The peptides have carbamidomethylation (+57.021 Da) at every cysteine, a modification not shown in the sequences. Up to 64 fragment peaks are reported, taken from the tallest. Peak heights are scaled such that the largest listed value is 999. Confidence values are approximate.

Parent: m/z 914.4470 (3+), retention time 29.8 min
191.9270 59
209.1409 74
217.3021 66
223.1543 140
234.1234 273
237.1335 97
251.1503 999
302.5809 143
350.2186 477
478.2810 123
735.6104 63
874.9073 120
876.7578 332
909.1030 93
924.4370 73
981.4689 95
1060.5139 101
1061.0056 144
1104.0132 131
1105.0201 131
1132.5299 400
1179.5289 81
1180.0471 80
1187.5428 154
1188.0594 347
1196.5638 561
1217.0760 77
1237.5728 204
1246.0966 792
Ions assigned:
| m/z | ion |
|---|---|
| 874.91 | y14^2 |
| 924.44 | y15^2 |
| 981.47 | y16^2 |
| 1060.51 | y18^2 |
| 1104.01 | y19^2 |
| 1132.53 | y20^2 |
| 1196.56 | y21^2 |
| 1246.10 | y22^2 |
| 251.15 | b2 |
| 350.22 | b3 |
| 478.28 | b4 |
| 1187.54 | y21-H2O^2 |
| 1188.06 | y21-NH3^2 |
| 1237.57 | y22-NH3^2 |
| 223.15 | a2 |
| 209.14 | internal-HV-CO |
| 237.13 | internal-HV |
Proposed peptides:
- IHVQGSSANVTHTINEDERTEFTR - 0.90
PTMs: none
Molecular formula: C114H181N37O42
Monoisotopic mass: 2740.3165 Da
Explained intensity: 76%
Bonds covered: 8 of 23
Organism: Aspergillus brasiliensis
Observed mass: 2740.319 Da
Order taken from the database: I1-H2, S7-A8, T11-R24

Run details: This sample is of Aspergillus brasiliensis CBS 101740 origin. Sample conditions: strain: CBS 101740; material: conidia; treatment: untreated control; dose: 0 J/cm2. enzyme=trypsin. Instrument = Q Exactive HF.